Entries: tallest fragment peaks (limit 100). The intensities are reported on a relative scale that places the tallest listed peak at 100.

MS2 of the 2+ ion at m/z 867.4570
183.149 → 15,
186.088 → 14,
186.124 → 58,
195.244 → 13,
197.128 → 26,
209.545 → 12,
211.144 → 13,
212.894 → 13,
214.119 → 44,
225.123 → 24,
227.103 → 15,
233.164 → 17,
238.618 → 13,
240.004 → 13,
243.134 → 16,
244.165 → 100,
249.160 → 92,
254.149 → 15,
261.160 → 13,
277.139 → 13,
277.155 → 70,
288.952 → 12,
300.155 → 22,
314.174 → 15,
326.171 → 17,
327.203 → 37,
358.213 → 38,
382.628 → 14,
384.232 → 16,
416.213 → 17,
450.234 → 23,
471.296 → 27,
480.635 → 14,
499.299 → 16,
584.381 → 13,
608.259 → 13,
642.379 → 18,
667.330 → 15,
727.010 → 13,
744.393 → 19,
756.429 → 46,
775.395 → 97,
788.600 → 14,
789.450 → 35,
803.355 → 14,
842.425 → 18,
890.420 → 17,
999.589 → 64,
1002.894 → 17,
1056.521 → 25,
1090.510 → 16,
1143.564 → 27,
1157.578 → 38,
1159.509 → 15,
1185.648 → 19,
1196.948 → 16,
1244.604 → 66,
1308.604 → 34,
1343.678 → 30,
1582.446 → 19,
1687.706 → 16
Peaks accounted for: 244.165 [y2 +PK]; 416.213 [y4 +GD]; 642.379 [y6 +LI]; 789.450 [y7 +F]; 999.589 [y9 +PL]; 1185.648 [y11 +DA]; 277.155 [b2 +IY]; 249.160 [a2]; 358.213 [PLF internal]; 471.296 [PLFL internal]; 584.381 [PLFLI internal]
Call: IYANSDAPLFLIGDPK
Probability correct: 90%
Also possible: none in contention
Modifications: none
Theoretical neutral mass: 1732.9036 Da
Precursor mass error: -2.4 ppm
Explained intensity: 31%
Backbone bonds with an ion: 7 of 15
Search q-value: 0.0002
From protein: RecBCD enzyme subunit RecB (recB, Q8KDI1)
Taxon: Chlorobaculum tepidum
Measured neutral mass: 1732.899 Da
Order not fixed by the main ion series: I1-Y2, A3-S5, D6-A7, P8-L9, G13-D14, P15-K16

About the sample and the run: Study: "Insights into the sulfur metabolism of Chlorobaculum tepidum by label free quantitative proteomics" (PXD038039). The specimen is from Chlorobaculum tepidum TLS. Conditions of this sample: material: whole cell lysate; time: 40 hours post incubation. Protease for the digest: trypsin. Ion dissociation was performed by HCD.